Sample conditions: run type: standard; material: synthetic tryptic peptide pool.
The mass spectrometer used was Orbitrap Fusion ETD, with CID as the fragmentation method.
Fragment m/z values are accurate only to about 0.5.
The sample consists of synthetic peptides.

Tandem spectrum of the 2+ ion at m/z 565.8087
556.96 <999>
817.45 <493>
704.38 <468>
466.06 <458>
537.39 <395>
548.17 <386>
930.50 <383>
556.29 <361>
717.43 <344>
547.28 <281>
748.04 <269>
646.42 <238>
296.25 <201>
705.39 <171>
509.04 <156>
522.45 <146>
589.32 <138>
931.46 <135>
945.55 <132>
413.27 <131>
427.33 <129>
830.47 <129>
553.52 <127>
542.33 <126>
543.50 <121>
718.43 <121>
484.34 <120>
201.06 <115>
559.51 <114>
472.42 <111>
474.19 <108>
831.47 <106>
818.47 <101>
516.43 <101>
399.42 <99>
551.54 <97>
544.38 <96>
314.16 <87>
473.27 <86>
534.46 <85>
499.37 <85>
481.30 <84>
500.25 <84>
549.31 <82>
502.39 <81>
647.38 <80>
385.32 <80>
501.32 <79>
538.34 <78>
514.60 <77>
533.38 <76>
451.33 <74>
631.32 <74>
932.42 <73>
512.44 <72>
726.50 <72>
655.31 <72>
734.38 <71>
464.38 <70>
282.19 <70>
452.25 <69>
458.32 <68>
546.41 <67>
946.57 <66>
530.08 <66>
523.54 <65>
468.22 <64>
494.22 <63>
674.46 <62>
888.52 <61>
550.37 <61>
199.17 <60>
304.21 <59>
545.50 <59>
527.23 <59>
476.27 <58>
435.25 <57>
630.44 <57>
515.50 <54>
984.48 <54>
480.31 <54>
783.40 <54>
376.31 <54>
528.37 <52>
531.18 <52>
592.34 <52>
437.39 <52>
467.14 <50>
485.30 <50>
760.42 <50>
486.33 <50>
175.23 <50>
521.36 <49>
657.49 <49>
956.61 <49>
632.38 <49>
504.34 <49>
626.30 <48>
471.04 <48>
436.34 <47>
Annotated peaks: 175.23 y1 +R; 304.21 y2 +E; 474.19 y4 +GI; 589.32 y5 +D; 704.38 y6 +D; 817.45 y7 +L; 930.50 y8 +I; 466.06 y8++; 516.43 y9++ +T; 201.06 b2 +VT; 314.16 b3 +I; 427.33 b4 +L; 542.33 b5 +D; 657.49 b6 +D; 956.61 b9 +GIE; 296.25 b3-H2O; 399.42 a4; 556.96 parent-H2O++; 705.39 y6 isotope; 818.47 y7 isotope; 931.46 y8 isotope
Assignment: VTILDDGIER (prob. 0.99)
Modified residues: none
Formula: C48H83N13O18
Monoisotopic mass: 1129.5979 Da
Error: +4.4 ppm
Share of listed intensity explained: 37%
Bond coverage: 8 of 9
Order not shown by the fragments: G7-I8